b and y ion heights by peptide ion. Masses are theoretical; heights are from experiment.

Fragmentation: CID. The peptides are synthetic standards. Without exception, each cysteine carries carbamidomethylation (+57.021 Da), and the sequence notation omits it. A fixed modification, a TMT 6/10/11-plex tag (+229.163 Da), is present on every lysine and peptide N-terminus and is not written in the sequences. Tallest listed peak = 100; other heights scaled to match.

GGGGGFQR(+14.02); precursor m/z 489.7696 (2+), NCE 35
189.135 47 y1
261.145 1 y4^2
287.192 9 b1
289.656 6 y5^2
317.193 7 y2
318.167 21 y6^2
344.213 8 b2
346.677 2 y7^2
401.235 14 b3
458.256 62 b4
464.262 17 y3
515.278 53 b5
521.283 4 y4
578.305 7 y5
635.326 16 y6
662.346 58 b6
692.347 14 y7
790.405 100 b7

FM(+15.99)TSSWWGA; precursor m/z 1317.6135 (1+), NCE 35
377.239 2 b1
524.274 4 b2
625.322 6 b3
712.354 10 b4
799.386 23 b5
941.382 3 y8
985.465 61 b6
1171.544 100 b7
1228.566 40 b8

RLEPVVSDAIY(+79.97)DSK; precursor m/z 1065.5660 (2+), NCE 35
376.276 8 y1
386.271 7 b1
463.308 46 y2
499.355 8 b2
560.760 3 y7^2
563.327 1 b8^2
578.335 4 y3
598.845 2 b9^2
628.398 33 b3
655.388 2 b10^2
725.451 1 b4
751.871 1 y11^2
776.902 3 b11^2
816.392 1 y12^2
821.364 74 y4
824.519 7 b5
834.416 3 b12^2
872.934 1 y13^2
877.932 5 b13^2
923.588 14 b6
934.448 6 y5
1005.486 79 y6
1010.620 7 b7
1120.512 6 y7
1125.646 100 b8
1196.684 5 b9
1207.545 12 y8
1306.613 8 y9
1309.768 7 b10
1405.681 4 y10
1502.734 26 y11
1552.797 3 b11
1667.824 38 b12
1744.861 5 y13
1754.856 1 b13

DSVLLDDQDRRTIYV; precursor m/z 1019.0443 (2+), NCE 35
345.197 5 b1
432.229 2 b2
525.788 4 y8^2
531.298 8 b3
583.302 5 y9^2
644.382 12 b4
651.382 5 y5
693.857 2 b10^2
697.357 2 y11^2
753.899 1 y12^2
757.466 6 b5
771.907 7 b11^2
803.433 25 y13^2
807.484 36 y6
846.949 90 y14^2
872.493 42 b6
878.973 4 b13^2
922.510 5 y7
960.505 21 b14^2
987.520 100 b7
1050.569 8 y8
1165.596 14 y9
1230.605 32 b9
1386.706 1 b10
1393.707 2 y11
1692.891 1 y14

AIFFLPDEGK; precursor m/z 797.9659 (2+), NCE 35
301.207 17 b1
376.276 4 y1
387.713 2 y5^2
414.291 25 b2
433.297 18 y2
561.360 34 b3
562.340 56 y3
647.866 2 y9^2
677.367 6 y4
708.428 63 b4
774.419 100 y5
821.512 58 b5
887.504 28 y6
1033.592 24 b7
1034.572 39 y7
1162.635 8 b8
1181.640 27 y8
1219.656 1 b9
1294.724 11 y9

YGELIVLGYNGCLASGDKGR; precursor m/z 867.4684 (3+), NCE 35
295.203 19 y3^2
393.234 3 b1
424.743 2 y6^2
450.255 2 b2
460.262 2 y7^2
516.804 2 y8^2
579.298 15 b3
589.398 13 y3
596.819 1 y9^2
625.330 100 y10^2
682.351 10 y11^2
692.382 19 b4
704.425 2 y4
761.447 4 y5
763.883 3 y12^2
792.393 13 y13^2
805.466 27 b5
848.479 13 y6
848.936 10 y14^2
898.470 10 y15^2
904.534 25 b6
919.516 8 y7
955.012 7 y16^2
1011.554 8 y17^2
1017.618 16 b7
1032.600 5 y8
1074.640 11 b8
1076.075 6 y18^2
1104.586 9 y19^2
1192.631 3 y9
1213.643 9 b19^2
1237.703 5 b9
1249.652 7 y10
1351.746 3 b10
1363.695 2 y11
1583.780 2 y13

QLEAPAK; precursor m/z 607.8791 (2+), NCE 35
358.229 52 b1
372.726 1 y5^2
376.276 35 y1
447.313 9 y2
471.313 31 b2
544.366 97 y3
600.355 100 b3
615.403 49 y4
671.393 58 b4
744.445 35 y5
768.445 3 b5
839.482 9 b6
857.529 48 y6

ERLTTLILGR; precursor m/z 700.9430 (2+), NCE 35
232.140 4 y2
345.224 6 y3
359.213 14 b1
415.750 4 b5^2
443.790 6 y8^2
458.309 10 y4
472.292 24 b6^2
515.314 29 b2
521.840 100 y9^2
528.834 47 b7^2
571.393 14 y5
585.376 51 b8^2
613.887 39 b9^2
628.398 6 b3
672.440 27 y6
729.446 4 b4
773.488 12 y7
830.493 4 b5
886.572 37 y8
943.577 12 b6
1042.673 10 y9
1056.661 27 b7
1169.745 14 b8
1226.767 45 b9

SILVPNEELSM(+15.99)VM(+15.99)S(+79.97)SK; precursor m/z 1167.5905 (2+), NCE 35
376.276 16 y1
430.286 16 b2
463.308 11 y2
543.370 50 b3
630.306 5 y3
642.439 100 b4
676.806 2 y9^2
739.492 4 b5
741.327 4 y10^2
777.342 5 y4
798.348 4 y11^2
846.875 11 y12^2
853.534 7 b6
876.410 5 y5
896.409 9 y13^2
952.951 4 y14^2
982.577 12 b7
1009.493 9 y15^2
1023.445 12 y6
1110.477 82 y7
1111.620 37 b8
1223.561 7 y8
1224.704 14 b9
1311.736 12 b10
1352.604 7 y9
1458.771 11 b11
1481.647 4 y10
1557.840 9 b12
1595.690 20 y11
1692.742 36 y12
1704.875 4 b13
1791.811 4 y13
1904.895 4 y14
1958.905 4 b15

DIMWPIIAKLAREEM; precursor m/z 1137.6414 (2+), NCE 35
345.197 20 b1
458.281 28 b2
564.245 3 y4
588.834 4 y8^2
589.322 60 b3
635.282 4 y5
645.376 1 y9^2
701.918 13 y10^2
748.366 16 y6
750.445 17 y11^2
775.401 41 b4
820.504 2 b10^2
843.484 16 y12^2
856.023 5 b11^2
872.454 5 b5
909.004 3 y13^2
934.073 14 b12^2
965.546 68 y14^2
985.538 12 b6
998.595 22 b13^2
1063.116 48 b14^2
1098.622 8 b7
1105.624 23 y7
1169.659 3 b8
1176.661 19 y8
1289.745 12 y9
1402.829 6 y10
1499.882 100 y11
1526.917 4 b9
1640.001 3 b10
1685.961 22 y12
1711.038 2 b11
1817.001 10 y13
1930.086 7 y14

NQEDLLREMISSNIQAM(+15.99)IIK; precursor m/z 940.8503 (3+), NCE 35
376.276 40 y1
489.360 40 y2
601.314 10 b3
602.444 30 y3
614.330 10 b8^2
679.850 20 b9^2
716.341 70 b4
736.392 10 b10^2
749.479 20 y4
779.908 20 b11^2
820.516 20 y5
823.424 10 b12^2
829.425 20 b5
880.446 100 b13^2
948.575 10 y6
1001.017 40 b15^2
1036.536 80 b16^2
1053.105 70 y16^2
1110.053 20 b17^2
1110.618 40 y17^2
1166.596 30 b18^2
1223.138 40 b19^2

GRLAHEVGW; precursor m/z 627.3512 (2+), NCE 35
205.097 3 y1
262.119 3 y2
314.148 2 y5^2
361.187 4 y3
382.740 37 b5^2
443.293 5 b2
447.261 100 b6^2
484.259 2 y8^2
490.230 1 y4
496.796 67 b7^2
525.306 76 b8^2
556.377 5 b3
698.326 2 y6
764.473 9 b5
811.410 2 y7
893.515 7 b6
967.511 1 y8
992.584 5 b7
1049.605 1 b8

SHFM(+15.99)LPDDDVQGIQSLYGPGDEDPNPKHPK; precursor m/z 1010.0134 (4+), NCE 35
376.276 7 y1
425.936 1 y7^3
464.278 1 y8^3
473.328 11 y2
507.293 3 y9^3
532.853 4 y5^2
537.268 1 b7^2
564.642 3 y11^3
594.781 1 b8^2
596.993 6 y12^3
601.330 4 b3
610.387 4 y3
616.000 6 y13^3
638.401 44 y7^2
652.295 8 b9^2
670.355 6 y14^3
695.914 8 y8^2
701.829 7 b10^2
708.049 4 y15^3
737.060 4 y16^3
748.365 8 b4
760.435 11 y9^2
765.858 10 b11^2
779.746 7 y17^3
794.369 13 b12^2
817.949 7 y10^2
836.448 8 y19^3
846.459 7 y11^2
850.911 24 b13^2
861.449 11 b5
879.134 11 y20^3
894.986 35 y12^2
912.157 10 y21^3
914.940 15 b14^2
923.497 51 y13^2
950.499 11 y22^3
958.502 17 b6
967.645 23 y4
988.842 100 y23^3
1027.184 3 y24^3
1059.535 8 y25^3
1061.570 10 y15^2
1064.698 4 y5
1073.529 7 b7
1096.530 25 b17^2
1097.230 7 y26^3
1105.086 21 y16^2
1125.041 8 b18^2
1143.222 6 b27^3
1146.241 3 y27^3
1169.116 11 y17^2
1173.567 1 b19^2
1178.741 3 y6
1188.556 6 b8
1195.264 3 y28^3
1202.078 4 b20^2
1221.259 4 b29^3
1225.658 4 y18^2
1240.950 3 y29^3
1254.168 13 y19^2
1259.592 6 b21^2
1275.794 14 y7
1303.583 4 b9
1318.198 3 y20^2
1324.113 1 b22^2
1367.732 1 y21^2
1381.626 15 b23^2
1390.821 7 y8
1402.651 6 b10
1425.245 3 y22^2
1487.174 1 b25^2
1519.863 1 y9
1530.710 6 b11
1691.912 1 y11
1700.815 3 b13
1788.964 1 y12
1860.922 4 y29^2